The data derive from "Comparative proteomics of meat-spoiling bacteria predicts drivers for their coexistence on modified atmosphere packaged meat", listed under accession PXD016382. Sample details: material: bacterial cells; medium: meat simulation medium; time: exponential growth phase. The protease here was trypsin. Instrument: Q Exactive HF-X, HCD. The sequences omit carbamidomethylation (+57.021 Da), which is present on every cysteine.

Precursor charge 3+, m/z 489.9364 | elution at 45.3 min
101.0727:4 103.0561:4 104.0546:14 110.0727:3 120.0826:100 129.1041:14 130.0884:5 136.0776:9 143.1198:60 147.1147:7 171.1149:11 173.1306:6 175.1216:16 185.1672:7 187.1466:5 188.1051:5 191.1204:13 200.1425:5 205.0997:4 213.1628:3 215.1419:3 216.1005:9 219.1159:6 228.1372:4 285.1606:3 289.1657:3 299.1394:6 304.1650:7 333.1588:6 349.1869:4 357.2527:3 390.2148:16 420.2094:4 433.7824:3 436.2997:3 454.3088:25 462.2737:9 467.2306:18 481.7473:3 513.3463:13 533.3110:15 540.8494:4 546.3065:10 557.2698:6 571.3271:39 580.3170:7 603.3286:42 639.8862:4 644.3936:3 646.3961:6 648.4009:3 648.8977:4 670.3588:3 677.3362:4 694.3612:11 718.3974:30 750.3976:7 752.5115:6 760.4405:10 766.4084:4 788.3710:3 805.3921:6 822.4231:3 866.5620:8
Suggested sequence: RVVTDFFGGVSQR (confidence 99%)
Formula: C65H102N20O19 | Calculated monoisotopic mass: 1466.7630 Da | Measured neutral mass: 1466.787 Da | Order not shown by the fragments: R1-D5, G9-V10, S11-Q12
Interpreted peaks:
101.0727 4 Q immonium
103.0561 4 unassigned
104.0546 14 unassigned
110.0727 3 unassigned
120.0826 100 F immonium
129.1041 14 unassigned
130.0884 5 unassigned
136.0776 9 unassigned
143.1198 60 unassigned
147.1147 7 unassigned
171.1149 11 unassigned
173.1306 6 unassigned
175.1216 16 y1
185.1672 7 unassigned
187.1466 5 unassigned
188.1051 5 unassigned
191.1204 13 unassigned
200.1425 5 unassigned
205.0997 4 unassigned
213.1628 3 unassigned
215.1419 3 unassigned
216.1005 9 unassigned
219.1159 6 unassigned
228.1372 4 unassigned
285.1606 3 unassigned
289.1657 3 unassigned
299.1394 6 unassigned
304.1650 7 unassigned
333.1588 6 unassigned
349.1869 4 unassigned
357.2527 3 unassigned
390.2148 16 y3
420.2094 4 unassigned
433.7824 3 unassigned
436.2997 3 unassigned
454.3088 25 unassigned
462.2737 9 unassigned
467.2306 18 unassigned
481.7473 3 b9-NH3++
513.3463 13 unassigned
533.3110 15 unassigned
540.8494 4 unassigned
546.3065 10 y5
557.2698 6 unassigned
571.3271 39 b5
580.3170 7 unassigned
603.3286 42 y6
639.8862 4 unassigned
644.3936 3 unassigned
646.3961 6 unassigned
648.4009 3 unassigned
648.8977 4 unassigned
670.3588 3 unassigned
677.3362 4 unassigned
694.3612 11 unassigned
718.3974 30 b6
750.3976 7 y7
752.5115 6 unassigned
760.4405 10 unassigned
766.4084 4 unassigned
788.3710 3 unassigned
805.3921 6 unassigned
822.4231 3 unassigned
866.5620 8 unassigned